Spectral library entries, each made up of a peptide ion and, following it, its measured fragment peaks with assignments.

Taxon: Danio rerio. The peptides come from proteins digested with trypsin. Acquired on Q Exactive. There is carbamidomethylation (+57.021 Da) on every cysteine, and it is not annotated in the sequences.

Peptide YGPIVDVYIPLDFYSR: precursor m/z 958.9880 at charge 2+
136.075 34 Y immonium
147.112 20
155.081 17 int GP
159.092 12
169.133 9
175.119 28 y_1+
183.149 70 int PI-CO
187.107 11
197.127 10
199.180 11
200.103 29
201.086 10
201.123 16 int LD-CO
211.144 28 int PI
213.087 18
213.160 12 int IV
215.139 17
216.098 17
217.081 9
217.154 13
226.118 14
227.102 14
227.175 15
229.118 10 int LD
230.112 14
243.133 12
244.092 16
245.075 14
268.166 16 int GPI
284.122 17
310.211 13 int PIV
311.170 9
312.154 10
313.186 18
318.144 14 b_3+
326.170 12 int PLD
339.237 10
358.159 24
386.204 9
403.233 22 a_4+
425.236 20 int PIVD
431.227 16 b_4+
502.307 15
530.297 11 b_5+
572.281 44 y_4+
573.274 9
745.414 12
845.337 11
880.415 11 y_7-NH3+
897.446 100 y_7+
930.423 10
961.553 9
1010.532 32 y_8+
1031.545 16
1036.534 9
1059.599 10
1173.587 76 y_9+
1272.658 40 y_10+
1288.650 9
1387.688 100 y_11+
1432.793 10
1486.759 41 y_12+
1489.813 9
1490.838 19
Probability correct: 90%

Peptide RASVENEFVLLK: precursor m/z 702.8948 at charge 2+
102.055 5 E immonium
110.071 6
120.081 33 F immonium
129.102 27 y_1-H2O+
130.086 19 y_1-NH3+
136.076 12
143.118 22
147.112 35 y_1+
157.133 5
171.077 4
171.112 22
173.128 22
175.119 14
185.092 5
185.128 4
199.180 6
201.123 12
213.087 12
215.139 4
240.134 25 int ASV-H2O
242.186 4 y_2-H2O+
244.092 5
258.144 22 int ASV
260.196 24 y_2+
288.155 5
288.203 4
325.223 4
332.193 4
353.218 8
358.707 7
373.280 10 y_3+
393.689 11 b_7++
453.226 4
467.225 9 b_8++
491.174 4
516.761 5 b_9++
543.289 5 b_5+
610.789 5
619.347 6
656.378 4
657.325 5 b_6+
694.384 4 precursor-NH3++
699.386 7
706.435 5
716.407 100
786.372 33 b_7+
790.323 4
843.453 4
845.447 17
933.441 33 b_8+
946.497 18
997.506 7
1004.516 14 a_9+
1008.498 5
1015.505 5
1032.509 45 b_9+
1033.525 59
1117.597 14 a_10+
1123.517 4
1145.594 34 b_10+
1147.625 7
1230.679 8 y_11-H2O+
1233.647 9
1258.680 10 b_11+
Probability correct: 99%